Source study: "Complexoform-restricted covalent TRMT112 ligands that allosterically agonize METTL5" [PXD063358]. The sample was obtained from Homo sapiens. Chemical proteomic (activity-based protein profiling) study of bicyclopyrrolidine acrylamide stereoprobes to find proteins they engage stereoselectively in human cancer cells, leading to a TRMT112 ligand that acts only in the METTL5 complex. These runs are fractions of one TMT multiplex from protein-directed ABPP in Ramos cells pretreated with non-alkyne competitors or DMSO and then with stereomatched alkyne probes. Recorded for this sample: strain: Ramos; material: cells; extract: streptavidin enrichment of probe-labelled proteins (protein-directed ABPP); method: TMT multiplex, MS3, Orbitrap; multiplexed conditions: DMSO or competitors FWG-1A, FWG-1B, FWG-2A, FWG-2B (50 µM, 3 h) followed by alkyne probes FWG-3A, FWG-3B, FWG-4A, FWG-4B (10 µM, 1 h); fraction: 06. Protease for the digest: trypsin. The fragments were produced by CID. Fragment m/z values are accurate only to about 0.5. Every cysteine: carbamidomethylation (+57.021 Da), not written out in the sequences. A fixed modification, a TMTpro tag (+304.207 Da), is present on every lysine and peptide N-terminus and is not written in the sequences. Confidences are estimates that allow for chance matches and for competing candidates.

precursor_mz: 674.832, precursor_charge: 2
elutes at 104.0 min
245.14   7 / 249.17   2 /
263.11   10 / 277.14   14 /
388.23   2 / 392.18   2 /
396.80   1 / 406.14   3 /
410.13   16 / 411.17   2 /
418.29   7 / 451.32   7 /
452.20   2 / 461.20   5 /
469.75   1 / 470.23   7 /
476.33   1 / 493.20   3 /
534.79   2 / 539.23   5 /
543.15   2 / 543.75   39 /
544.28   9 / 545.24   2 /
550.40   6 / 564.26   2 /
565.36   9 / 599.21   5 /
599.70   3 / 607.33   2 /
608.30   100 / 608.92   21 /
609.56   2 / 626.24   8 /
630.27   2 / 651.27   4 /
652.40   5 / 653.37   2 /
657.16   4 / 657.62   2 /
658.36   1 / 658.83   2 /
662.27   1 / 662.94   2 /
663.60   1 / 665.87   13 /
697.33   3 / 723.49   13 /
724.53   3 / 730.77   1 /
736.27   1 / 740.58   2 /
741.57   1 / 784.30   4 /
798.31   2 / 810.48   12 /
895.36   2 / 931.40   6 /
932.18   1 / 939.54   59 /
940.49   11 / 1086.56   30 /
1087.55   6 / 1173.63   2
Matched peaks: 245.14 = y2-H2O | 263.11 = y2 | 410.13 = y3 | 411.17 = y3 iso1 | 418.29 = b1 | 539.23 = y4 | 565.36 = b2 | 626.24 = y5 | 652.40 = b3 | 653.37 = b3 iso1 | 665.87 = p-H2O++ | 697.33 = y6 | 723.49 = b4 | 724.53 = b4 iso1 | 784.30 = y7 | 810.48 = b5 | 931.40 = y8 | 939.54 = b6 | 940.49 = b6 iso1 | 1086.56 = b7 | 1087.55 = b7 iso1
Suggested sequence: LFSASEFED 0.99
Monoisotopic mass: 1347.6519 Da
Intensity explained: 45%
Protein's organism: Homo sapiens
Neutral mass: 1347.649 Da
Cleavage: one end was not made by the enzyme
Stretches of unproven order: E8-D9